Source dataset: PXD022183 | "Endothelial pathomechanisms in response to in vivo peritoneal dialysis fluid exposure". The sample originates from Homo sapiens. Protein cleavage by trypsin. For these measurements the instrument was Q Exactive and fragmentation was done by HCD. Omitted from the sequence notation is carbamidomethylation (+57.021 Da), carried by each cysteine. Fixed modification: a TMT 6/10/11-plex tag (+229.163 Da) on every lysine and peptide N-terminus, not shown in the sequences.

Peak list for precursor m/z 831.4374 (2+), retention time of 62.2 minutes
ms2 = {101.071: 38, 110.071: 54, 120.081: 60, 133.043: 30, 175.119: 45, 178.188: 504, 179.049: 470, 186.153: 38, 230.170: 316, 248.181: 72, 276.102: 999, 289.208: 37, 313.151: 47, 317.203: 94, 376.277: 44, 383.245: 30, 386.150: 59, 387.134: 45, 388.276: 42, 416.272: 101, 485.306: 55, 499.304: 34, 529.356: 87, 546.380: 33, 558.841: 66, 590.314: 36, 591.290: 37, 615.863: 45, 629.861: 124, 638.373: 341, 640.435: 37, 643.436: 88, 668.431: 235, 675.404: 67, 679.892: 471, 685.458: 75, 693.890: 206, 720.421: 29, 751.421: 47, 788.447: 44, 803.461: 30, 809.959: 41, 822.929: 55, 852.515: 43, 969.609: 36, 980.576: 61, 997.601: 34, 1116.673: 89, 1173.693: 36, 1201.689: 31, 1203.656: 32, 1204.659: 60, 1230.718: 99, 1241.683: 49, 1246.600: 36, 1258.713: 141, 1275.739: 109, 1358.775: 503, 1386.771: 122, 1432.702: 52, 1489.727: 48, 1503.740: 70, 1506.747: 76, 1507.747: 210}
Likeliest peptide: SVLRPSQFGGQPC (confident)
PTMs: only the fixed ones | Elemental formula: C69[13C]4H117N20[15N]O21S | Cleavages seen: 9 of 12 | From protein: Complement component C6 (C6, P13671) | Location: 105-117 | Cleavage: one end was not made by the enzyme | Order taken from the database: P5-Q7, F8-G9
Ion assignments:
* 101.071 = Imm-Q
* 120.081 = Imm-F
* 133.043 = Imm-C(cam)
* 179.049 = y1
* 230.170 = cleaved tag
* 276.102 = y2
* 289.208 = a1
* 313.151 = PSQ internal
* 317.203 = b1
* 386.150 = y3-H2O
* 387.134 = y3-NH3
* 388.276 = a2
* 416.272 = b2
* 499.304 = b7^2
* 529.356 = b3
* 629.861 = b10^2
* 668.431 = b4-NH3
* 685.458 = b4
* 693.890 = b11^2
* 822.929 = parent-NH3^2
* 852.515 = b6-NH3
* 969.609 = a7
* 980.576 = b7-NH3
* 997.601 = b7
* 1173.693 = a9
* 1201.689 = b9
* 1230.718 = a10
* 1241.683 = b10-NH3
* 1246.600 = y11
* 1258.713 = b10
* 1358.775 = a11
* 1386.771 = b11